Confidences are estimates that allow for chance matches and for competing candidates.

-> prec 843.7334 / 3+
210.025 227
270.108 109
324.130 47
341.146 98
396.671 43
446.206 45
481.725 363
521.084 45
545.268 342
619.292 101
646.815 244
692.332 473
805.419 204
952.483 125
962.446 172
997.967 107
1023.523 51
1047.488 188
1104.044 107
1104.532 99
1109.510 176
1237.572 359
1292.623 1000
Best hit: GSHPFHEVAFQPGDAFLFGPESR
Posterior probability: 0.90
Modified residues: none | Chemical formula: C117H161N31O33 | Precursor mass error: -3.5 ppm | Bonds covered: 10 of 22 | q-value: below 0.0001 | Taxon: Pseudomonas putida | Measured neutral mass: 2528.178 Da
Fragment matches:
210.025 227 [unassigned]
270.108 109 [internal-PGD]
324.130 47 [unassigned]
341.146 98 [internal-PGDA]
396.671 43 [b(7)++]
446.206 45 [b(8)++]
481.725 363 [b(9)++]
521.084 45 [unassigned]
545.268 342 [y(5)]
619.292 101 [b(11)++]
646.815 244 [y(12)++]
692.332 473 [y(6)]
805.419 204 [y(7)]
952.483 125 [y(8)]
962.446 172 [b(9)]
997.967 107 [unassigned]
1023.523 51 [y(9)]
1047.488 188 [unassigned]
1104.044 107 [unassigned]
1104.532 99 [unassigned]
1109.510 176 [b(10)]
1237.572 359 [b(11)]
1292.623 1000 [y(12)]

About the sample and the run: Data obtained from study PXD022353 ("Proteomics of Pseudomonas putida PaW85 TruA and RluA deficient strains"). Origin (species): Pseudomonas putida KT2440. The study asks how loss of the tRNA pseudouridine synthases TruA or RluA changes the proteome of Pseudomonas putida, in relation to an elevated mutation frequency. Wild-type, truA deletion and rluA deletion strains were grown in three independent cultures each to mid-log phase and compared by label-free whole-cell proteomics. Recorded for this sample: strain: PaW85 (KT2440 isogenic); material: whole cells; genotype: rluA deletion; medium: M9 glucose + casamino acids; time: mid-log phase. The proteins underwent trypsin digestion. Data were collected on LTQ Orbitrap XL.